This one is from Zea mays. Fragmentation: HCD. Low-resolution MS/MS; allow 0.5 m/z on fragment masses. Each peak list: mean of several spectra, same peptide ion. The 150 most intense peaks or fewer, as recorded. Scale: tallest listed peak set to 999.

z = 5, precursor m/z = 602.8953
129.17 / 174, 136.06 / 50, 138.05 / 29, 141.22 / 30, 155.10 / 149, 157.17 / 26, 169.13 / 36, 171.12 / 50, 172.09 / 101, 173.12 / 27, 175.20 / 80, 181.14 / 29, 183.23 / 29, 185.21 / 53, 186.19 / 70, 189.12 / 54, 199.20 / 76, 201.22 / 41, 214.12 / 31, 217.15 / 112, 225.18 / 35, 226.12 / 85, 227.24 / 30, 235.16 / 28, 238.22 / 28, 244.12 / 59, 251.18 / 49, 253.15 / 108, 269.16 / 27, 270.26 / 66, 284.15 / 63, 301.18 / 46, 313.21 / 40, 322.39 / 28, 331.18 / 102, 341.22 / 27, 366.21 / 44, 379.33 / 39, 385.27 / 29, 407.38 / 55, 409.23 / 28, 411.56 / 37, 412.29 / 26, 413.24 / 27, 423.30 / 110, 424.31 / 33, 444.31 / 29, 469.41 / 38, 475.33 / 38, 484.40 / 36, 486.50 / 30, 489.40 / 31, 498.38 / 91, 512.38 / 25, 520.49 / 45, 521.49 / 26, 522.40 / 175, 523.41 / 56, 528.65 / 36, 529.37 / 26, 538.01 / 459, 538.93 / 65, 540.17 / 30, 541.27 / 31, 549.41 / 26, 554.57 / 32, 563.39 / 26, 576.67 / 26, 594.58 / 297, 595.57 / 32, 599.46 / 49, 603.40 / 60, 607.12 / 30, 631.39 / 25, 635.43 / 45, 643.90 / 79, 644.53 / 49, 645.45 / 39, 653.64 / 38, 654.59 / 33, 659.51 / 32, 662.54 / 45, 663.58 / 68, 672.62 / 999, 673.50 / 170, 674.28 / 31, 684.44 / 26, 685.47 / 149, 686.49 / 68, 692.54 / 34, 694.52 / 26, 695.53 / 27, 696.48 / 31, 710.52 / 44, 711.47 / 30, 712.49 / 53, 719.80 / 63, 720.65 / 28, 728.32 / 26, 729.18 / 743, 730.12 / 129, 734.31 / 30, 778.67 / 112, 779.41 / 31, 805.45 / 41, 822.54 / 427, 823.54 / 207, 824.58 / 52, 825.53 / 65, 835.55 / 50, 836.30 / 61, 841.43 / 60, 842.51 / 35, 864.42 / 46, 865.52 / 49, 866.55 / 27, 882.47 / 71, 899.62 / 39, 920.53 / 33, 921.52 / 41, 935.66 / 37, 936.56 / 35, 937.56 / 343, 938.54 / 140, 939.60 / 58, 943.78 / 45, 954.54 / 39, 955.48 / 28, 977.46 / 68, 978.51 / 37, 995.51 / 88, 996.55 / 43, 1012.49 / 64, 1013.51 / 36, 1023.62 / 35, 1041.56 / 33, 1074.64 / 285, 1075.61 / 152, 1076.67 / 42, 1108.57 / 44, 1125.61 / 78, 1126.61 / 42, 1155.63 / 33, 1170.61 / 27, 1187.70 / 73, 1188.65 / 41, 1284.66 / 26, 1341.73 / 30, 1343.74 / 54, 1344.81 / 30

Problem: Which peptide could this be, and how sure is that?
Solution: GNEGDMHGTLLSENVIGVIHDHYVTFR
ID confidence: confident

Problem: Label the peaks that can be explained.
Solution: y11++ = 672.62 | y12++ = 729.18 | y8++ = 538.01 | y6 = 822.54 | y7 = 937.56 | y9++ or y15-H2O+++ = 594.58 | y8 = 1074.64 | y6 iso1 = 823.54 | y4 = 522.40 | y8 iso1 = 1075.61 | y5 = 685.47 | b2-NH3 = 155.10 | y7 iso1 = 938.54 | y13++ = 778.67 | y3 = 423.30 | b2 = 172.09 | b10-NH3 = 995.51 | y1 = 175.20 | b11 = 1125.61 | y9 = 1187.70 | y5 iso1 = 686.49 | b10 = 1012.49 | y4 iso1 = 523.41 | y11 = 1343.74 | b3 = 301.18 | b10-NH3 iso1 = 996.55 | b11 iso1 = 1126.61 | y9 iso1 = 1188.65 | b10 iso1 = 1013.51 | y3 iso1 = 424.31 | y11 iso1 = 1344.81 | b13 = 1341.73